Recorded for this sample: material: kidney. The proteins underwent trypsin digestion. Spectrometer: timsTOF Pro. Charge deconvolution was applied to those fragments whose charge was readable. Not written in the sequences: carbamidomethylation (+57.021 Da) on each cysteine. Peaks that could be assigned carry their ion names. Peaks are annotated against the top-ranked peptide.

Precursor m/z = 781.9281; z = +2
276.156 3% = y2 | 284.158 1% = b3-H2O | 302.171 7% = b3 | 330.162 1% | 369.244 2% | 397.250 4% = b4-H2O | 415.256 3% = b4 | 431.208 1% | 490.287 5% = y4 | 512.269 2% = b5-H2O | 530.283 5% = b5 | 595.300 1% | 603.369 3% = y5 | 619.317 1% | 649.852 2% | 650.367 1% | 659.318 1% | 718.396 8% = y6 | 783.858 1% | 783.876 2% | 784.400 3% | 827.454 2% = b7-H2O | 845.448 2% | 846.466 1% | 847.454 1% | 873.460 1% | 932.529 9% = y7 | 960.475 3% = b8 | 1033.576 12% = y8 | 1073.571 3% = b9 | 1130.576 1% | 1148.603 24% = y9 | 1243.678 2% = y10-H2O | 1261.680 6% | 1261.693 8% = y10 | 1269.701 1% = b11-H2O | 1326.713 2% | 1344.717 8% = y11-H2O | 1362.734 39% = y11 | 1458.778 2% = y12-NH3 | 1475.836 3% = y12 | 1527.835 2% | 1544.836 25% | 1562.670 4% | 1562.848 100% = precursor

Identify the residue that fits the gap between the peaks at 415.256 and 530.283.
The gap is 115.027, which matches aspartate (D), residue mass 115.027.

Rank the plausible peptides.
SLTLDTK[hydroxyisobutyryl]DLTIEK
Conf.: probable, 90%

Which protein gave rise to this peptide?
Leukotriene A-4 hydrolase (Lta4h, P24527), residues 52 to 64.

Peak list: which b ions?
b3, b4, b5, b8 and b9.

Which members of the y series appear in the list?
y2, y4, y5, y6, y7, y8, y9, y10, y11 and y12.